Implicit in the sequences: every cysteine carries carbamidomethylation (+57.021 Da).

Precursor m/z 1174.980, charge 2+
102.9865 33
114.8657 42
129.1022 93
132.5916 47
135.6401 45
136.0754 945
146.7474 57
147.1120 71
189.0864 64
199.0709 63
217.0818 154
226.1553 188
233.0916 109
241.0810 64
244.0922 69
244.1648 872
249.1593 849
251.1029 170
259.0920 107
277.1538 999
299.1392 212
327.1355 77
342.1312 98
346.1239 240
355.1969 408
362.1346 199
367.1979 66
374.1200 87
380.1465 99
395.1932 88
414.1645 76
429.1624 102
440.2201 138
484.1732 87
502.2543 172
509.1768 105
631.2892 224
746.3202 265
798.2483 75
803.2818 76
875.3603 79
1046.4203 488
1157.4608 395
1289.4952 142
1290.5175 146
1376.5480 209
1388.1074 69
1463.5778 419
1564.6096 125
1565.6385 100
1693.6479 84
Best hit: IYYSEETSSDQGNEDEEEPK (0.99)
Molecular formula: C97H141N23O45 | Calculated mass: 2347.9452 Da | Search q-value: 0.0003 | Order not fixed by the main ion series: I1-Y2, S4-E5, D10-Q11, G12-N13
Explained peaks: b2 (277.1538), Imm-Y (136.0754), y2 (244.1648), a2 (249.1593), y9 (1046.4203), y13 (1463.5778), y3-H2O (355.1969), b10-H2O (1157.4608), y6 (746.3202), int(SEE) (346.1239), y5 (631.2892), int(YY-CO) (299.1392), y12 (1376.5480), int(YSE-H2O) (362.1346), y2-H2O (226.1553), y4 (502.2543), int(YS) (251.1029), int(SE) (217.0818), y11 (1289.4952), b3 (440.2201), y14 (1564.6096), int(YS-H2O) (233.0916), int(EE) (259.0920), int(YSE) (380.1465), y1-H2O (129.1022), int(EDE) (374.1200), y15 (1693.6479), y7 (875.3603), int(YY) (327.1355), int(YYS) (414.1645), y1 (147.1120), int(DQ) (244.0922), int(TS) (189.0864), int(EE-H2O) (241.0810), int(SE-H2O) (199.0709)

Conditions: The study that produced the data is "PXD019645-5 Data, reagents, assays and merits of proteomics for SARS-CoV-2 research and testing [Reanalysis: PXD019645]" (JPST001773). Proteins were subjected to digestion with trypsin. The peptides were measured on Orbitrap Fusion Lumos.